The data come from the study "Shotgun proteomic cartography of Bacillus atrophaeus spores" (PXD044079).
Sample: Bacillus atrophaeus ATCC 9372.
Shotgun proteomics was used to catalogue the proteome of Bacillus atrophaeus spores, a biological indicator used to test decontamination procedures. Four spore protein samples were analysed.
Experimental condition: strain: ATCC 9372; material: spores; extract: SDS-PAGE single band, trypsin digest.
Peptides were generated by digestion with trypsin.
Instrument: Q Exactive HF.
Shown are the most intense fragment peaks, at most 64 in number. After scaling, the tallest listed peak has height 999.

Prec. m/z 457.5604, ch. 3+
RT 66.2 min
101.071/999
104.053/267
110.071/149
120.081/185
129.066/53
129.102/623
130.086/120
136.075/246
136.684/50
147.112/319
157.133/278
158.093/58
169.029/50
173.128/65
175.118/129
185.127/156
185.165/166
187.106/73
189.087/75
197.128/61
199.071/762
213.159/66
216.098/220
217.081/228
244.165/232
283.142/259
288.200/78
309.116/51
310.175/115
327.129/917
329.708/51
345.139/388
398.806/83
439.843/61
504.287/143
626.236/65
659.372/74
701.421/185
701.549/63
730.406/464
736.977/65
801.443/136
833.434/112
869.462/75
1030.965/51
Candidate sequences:
- MDYKDTLLM(ox)PK (almost certain)
Cleavages seen: 5 of 10; Protein: Isoleucine--tRNA ligase (ileS, A0ABM5LW45); Organism: Bacillus atrophaeus; Observed mass: 1369.659 Da
Interpreted peaks:
imm. M 104.05
y1-H2O 129.10
y1-NH3 130.09
imm. Y 136.08
y1 147.11
y2 244.17
b5²⁺ 327.13
y4 504.29
y7 833.43